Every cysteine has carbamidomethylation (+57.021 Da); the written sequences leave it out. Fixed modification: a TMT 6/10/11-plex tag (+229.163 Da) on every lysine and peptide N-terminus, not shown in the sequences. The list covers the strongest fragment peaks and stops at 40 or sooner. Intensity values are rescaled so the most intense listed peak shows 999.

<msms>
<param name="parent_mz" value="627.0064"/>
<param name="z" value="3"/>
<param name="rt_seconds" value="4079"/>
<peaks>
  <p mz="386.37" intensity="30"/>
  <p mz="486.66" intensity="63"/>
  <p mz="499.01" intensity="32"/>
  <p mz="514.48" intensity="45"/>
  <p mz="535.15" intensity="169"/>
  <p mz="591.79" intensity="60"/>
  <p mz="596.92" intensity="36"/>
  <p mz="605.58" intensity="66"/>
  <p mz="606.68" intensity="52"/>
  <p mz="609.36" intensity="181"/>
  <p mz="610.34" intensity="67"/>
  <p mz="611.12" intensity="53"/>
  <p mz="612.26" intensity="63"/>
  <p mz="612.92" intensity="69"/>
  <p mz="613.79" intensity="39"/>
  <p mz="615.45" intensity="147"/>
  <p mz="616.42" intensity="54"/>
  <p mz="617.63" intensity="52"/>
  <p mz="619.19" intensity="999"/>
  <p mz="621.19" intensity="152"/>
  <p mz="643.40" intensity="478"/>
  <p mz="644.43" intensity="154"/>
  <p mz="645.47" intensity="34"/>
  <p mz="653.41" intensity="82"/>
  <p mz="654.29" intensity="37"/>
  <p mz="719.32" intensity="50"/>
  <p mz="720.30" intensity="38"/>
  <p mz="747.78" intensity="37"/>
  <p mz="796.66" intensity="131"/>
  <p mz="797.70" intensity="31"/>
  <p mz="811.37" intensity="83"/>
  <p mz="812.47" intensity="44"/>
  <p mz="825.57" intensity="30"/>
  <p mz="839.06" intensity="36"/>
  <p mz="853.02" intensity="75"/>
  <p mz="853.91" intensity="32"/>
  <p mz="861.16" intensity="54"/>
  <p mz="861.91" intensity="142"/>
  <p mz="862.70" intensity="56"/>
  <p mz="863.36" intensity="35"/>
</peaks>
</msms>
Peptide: GVAGEPGRDGTPGGPGIR (95%)
Modifications: only the fixed ones | Elemental formula: C76[13C]4H132N25[15N]O26 | Share of listed intensity explained: 64% | Residues whose order the peaks leave open: G1-V2, A3-G4, P6-D9, G10-T11, P12-G16
Matched peaks:
619.19	y13++
643.40	b5
535.15	b9++
644.43	b5 isotope
621.19	precursor-H2O+++
615.45	a5
796.66	b16++
811.37	y9
653.41	y7
853.02	b17++
514.48	b4
812.47	y9 isotope
654.29	y7 isotope
386.37	b2

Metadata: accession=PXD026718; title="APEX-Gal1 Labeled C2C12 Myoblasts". The analysed material came from Mus musculus. The study looks for cell-surface interaction partners of the glycan binding protein galectin-1 in mouse myoblasts, since these interactions influence myogenic differentiation. A proximity labeling (APEX) galectin-1 construct biotinylated nearby proteins, which were enriched on streptavidin and quantified by TMT-multiplexed LC-MS/MS. Sample details: strain: C2C12; material: myoblast cells; treatment: APEX-galectin-1 proximity labeling; extract: streptavidin enrichment of biotinylated proteins. Digest: trypsin. Fragmentation by CID; spectra measured on Orbitrap Fusion. MS2 resolution: low (0.5 m/z tolerance).